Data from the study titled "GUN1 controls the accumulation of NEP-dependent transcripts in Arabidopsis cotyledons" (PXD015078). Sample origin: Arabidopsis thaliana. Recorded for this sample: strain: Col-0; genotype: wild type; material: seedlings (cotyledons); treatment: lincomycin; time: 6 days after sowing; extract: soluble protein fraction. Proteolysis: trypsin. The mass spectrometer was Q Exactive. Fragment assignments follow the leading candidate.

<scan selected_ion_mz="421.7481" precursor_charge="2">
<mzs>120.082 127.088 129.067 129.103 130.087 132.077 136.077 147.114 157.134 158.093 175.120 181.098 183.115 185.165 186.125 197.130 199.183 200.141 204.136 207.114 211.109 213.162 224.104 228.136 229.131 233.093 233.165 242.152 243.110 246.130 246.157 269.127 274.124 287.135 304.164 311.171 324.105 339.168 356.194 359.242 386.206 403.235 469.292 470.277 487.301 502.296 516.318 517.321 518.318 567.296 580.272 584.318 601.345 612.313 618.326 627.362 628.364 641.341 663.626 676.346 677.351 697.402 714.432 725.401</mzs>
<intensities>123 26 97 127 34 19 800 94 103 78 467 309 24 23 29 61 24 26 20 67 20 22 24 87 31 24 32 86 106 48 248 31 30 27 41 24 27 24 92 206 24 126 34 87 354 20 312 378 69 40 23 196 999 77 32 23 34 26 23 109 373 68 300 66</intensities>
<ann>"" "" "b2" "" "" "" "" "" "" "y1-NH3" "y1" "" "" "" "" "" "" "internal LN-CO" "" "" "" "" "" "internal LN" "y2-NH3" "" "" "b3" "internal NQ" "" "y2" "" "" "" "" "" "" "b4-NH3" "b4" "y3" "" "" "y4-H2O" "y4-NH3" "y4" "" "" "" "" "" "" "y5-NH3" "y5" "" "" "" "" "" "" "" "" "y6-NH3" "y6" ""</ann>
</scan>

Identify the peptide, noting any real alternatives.
GALNQLAR
Estimated confidence: 0.99